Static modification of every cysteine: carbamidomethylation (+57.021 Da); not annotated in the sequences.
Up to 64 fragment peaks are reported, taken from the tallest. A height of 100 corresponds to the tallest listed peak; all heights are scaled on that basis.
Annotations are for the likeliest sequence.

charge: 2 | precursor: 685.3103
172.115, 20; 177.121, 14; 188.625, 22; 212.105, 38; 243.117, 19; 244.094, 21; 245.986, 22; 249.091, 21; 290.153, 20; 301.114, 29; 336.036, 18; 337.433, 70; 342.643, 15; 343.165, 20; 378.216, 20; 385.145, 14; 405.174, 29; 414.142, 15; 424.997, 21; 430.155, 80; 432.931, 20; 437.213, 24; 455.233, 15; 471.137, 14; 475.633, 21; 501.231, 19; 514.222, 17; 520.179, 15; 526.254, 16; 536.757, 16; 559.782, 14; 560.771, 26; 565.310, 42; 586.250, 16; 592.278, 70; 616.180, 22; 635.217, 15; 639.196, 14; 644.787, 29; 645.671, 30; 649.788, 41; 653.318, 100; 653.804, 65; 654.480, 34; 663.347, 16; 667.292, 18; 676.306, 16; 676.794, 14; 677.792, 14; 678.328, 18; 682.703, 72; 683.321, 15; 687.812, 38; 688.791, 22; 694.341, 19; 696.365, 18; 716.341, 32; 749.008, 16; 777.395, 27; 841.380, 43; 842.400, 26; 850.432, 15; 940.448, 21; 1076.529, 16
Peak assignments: 430.155 (b4) | 592.278 (y9 2+) | 841.380 (y6) | 565.310 (y4) | 649.788 (y10 2+) | 301.114 (b3) | 437.213 (y3) | 940.448 (y7) | 694.341 (y5) | 676.306 (p-H2O 2+) | 526.254 (y8-H2O 2+) | 676.794 (p-NH3 2+)
Peptide candidates: {"ADNEVM(+15.99)EKFDR": 0.99}
Formula: C56H88N16O22S; Precursor error: +5.9 ppm; Explained intensity: 24%; Backbone bonds with an ion: 8 of 10; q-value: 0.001; Neutral mass: 1368.606 Da

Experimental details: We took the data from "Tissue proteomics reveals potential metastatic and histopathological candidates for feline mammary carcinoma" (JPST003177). Digested with trypsin.